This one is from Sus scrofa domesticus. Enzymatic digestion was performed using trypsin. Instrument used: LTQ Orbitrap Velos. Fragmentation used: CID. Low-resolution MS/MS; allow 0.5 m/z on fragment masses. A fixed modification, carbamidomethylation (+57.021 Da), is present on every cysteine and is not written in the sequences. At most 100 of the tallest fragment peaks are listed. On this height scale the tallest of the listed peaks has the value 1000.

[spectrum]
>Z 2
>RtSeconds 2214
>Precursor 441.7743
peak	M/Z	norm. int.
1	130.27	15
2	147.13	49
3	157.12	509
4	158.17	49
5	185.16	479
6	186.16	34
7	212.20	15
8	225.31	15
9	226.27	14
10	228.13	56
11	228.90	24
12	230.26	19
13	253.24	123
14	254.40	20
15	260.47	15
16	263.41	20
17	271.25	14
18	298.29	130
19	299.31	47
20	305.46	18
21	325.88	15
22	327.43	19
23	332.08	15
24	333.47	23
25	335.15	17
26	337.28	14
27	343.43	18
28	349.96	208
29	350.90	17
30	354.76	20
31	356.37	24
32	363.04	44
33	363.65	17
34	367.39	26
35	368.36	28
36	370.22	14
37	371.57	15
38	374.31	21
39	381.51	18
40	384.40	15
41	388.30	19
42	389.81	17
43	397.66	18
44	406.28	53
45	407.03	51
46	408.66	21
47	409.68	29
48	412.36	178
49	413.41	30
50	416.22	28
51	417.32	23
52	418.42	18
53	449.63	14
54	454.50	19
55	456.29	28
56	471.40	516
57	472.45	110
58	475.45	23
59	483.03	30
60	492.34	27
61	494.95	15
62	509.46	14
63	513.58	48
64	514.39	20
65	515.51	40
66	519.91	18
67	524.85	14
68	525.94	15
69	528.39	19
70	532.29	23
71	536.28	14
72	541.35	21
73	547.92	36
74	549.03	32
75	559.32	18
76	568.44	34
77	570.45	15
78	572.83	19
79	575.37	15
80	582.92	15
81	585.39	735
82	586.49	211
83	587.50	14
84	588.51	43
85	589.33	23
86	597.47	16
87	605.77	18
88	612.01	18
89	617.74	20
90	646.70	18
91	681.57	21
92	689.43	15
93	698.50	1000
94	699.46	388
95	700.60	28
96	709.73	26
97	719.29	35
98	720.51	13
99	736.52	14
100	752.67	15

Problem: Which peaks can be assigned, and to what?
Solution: 147.13 [y1 +K] | 374.31 [y3 +NL] | 471.40 [y4 +P] | 585.39 [y5 +N] | 698.50 [y6 +L] | 349.96 [y6^2] | 406.28 [y7^2 +L] | 185.16 [b2 +AL] | 298.29 [b3 +L] | 412.36 [b4 +N] | 356.37 [y3-H2O] | 568.44 [y5-NH3] | 492.34 [b5-NH3] | 157.12 [a2] | 413.41 [b4+i] | 472.45 [y4+i] | 586.49 [y5+i] | 699.46 [y6+i]

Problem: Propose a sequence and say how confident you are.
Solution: ALLNPNLK (99%)

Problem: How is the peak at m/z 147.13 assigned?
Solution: What appears at m/z 147.13 is y1, namely the last residue (K), charge 1+.

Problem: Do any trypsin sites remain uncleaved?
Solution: Zero.

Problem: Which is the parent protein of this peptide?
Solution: Lysozyme like 4 (LYZL4, A0A8D1GZ77), residues 97 to 104.

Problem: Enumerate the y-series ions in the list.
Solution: y1, y3, y4, y5, y6 and y7.